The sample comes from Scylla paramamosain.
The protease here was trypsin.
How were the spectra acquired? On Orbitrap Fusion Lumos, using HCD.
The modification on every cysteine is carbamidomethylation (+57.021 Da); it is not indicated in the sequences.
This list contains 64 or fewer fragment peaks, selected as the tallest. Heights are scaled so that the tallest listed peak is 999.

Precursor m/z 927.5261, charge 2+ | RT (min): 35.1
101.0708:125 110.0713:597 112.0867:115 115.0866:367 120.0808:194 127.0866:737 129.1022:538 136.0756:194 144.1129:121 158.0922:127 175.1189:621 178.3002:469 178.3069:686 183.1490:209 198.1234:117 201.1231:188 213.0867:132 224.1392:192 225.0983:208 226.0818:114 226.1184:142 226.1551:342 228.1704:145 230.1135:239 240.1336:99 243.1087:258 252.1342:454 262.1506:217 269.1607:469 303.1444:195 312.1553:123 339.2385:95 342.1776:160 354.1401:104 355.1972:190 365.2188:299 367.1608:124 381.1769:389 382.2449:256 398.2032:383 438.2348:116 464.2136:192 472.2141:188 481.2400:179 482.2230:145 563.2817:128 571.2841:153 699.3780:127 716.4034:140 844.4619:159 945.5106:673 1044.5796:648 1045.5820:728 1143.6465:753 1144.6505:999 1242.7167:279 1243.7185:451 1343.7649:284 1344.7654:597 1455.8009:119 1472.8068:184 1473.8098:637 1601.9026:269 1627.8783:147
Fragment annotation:
mz,ion
101.0708,Imm-Q
112.0867,Imm-R-NH3
158.0922,y1-NH3
175.1189,y1
183.1490,a2
262.1506,y2
342.1776,NQV internal
365.2188,b3-NH3
382.2449,b3
398.2032,PK[Carbamyl]E internal
472.2141,TQNQ internal
699.3780,y6-NH3
716.4034,y6
844.4619,y7
945.5106,y8
1044.5796,y9
1045.5820,y9 isotope
1143.6465,y10
1144.6505,y10 isotope
1242.7167,y11
1343.7649,y12
1472.8068,y13
Proposed peptides: {"IPK[Carbamyl]ETVVVTQNQVISR": "80%", "[Carbamyl]-IPKETVVVTQNQVISR": "10%"}
The fragments leave the site open.
Measured neutral mass: 1853.038 Da